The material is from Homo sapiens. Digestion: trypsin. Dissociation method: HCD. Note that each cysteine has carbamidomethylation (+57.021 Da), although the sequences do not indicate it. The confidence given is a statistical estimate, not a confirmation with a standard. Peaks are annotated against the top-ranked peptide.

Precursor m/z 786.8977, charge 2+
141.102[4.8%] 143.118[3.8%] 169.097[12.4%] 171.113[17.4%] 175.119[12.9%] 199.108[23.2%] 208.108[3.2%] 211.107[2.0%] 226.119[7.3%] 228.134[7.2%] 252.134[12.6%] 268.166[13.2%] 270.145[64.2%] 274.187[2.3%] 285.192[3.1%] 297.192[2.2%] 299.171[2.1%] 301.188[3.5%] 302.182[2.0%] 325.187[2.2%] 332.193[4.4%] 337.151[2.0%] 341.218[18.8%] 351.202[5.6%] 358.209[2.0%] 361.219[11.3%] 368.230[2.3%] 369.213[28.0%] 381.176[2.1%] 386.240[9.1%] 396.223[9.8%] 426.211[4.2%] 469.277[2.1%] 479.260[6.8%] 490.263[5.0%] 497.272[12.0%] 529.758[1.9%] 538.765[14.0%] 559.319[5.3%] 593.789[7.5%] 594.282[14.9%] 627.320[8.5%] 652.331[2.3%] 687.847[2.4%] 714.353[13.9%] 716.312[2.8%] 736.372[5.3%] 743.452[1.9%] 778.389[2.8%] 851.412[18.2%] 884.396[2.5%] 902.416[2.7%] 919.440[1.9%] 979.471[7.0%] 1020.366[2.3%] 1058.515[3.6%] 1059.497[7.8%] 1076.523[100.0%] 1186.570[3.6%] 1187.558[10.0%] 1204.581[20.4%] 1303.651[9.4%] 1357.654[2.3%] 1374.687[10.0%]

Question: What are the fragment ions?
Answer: 141.102: int. PA-CO, 169.097: int. PA, 171.113: a2, 175.119: y1, 199.108: b2, 226.119: int. QP, 228.134: int. VQ, 252.134: b3-H2O, 268.166: int. PAV, 270.145: b3, 274.187: y2, 299.171: int. AVQ, 325.187: int. VQP, 341.218: a4, 351.202: b4-H2O, 361.219: y3, 369.213: b4, 396.223: int. PAVQ, 426.211: y7(2+), 469.277: a5, 479.260: b5-H2O, 490.263: y4, 497.272: b5, 529.758: y9-H2O(2+), 538.765: y9(2+), 593.789: y10-H2O(2+), 594.282: y10-NH3(2+), 627.320: y5, 652.331: y11(2+), 687.847: y12(2+), 714.353: y6, 716.312: int. PQHSHE, 736.372: y13(2+), 778.389: precursor-NH3(2+), 851.412: y7, 979.471: y8, 1058.515: y9-H2O, 1059.497: y9-NH3, 1076.523: y9, 1186.570: y10-H2O, 1187.558: y10-NH3, 1204.581: y10, 1303.651: y11, 1357.654: y12-NH3, 1374.687: y12

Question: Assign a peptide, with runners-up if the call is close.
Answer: TPAVQPQHSHESVR, confident

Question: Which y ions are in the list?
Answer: y1, y2, y3, y4, y5, y6, y7, y8, y9, y10, y11, y12 and y13.

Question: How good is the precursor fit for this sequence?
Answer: The calculated m/z comes out at 786.8975, for an error of +0.3 ppm.

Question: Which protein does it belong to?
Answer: Protein FAM131B (FAM131B, Q86XD5), residues 94 to 107.

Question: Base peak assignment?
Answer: m/z 1076.523 corresponds to y9, i.e. the last 9 residues (PQHSHESVR), charge 1+.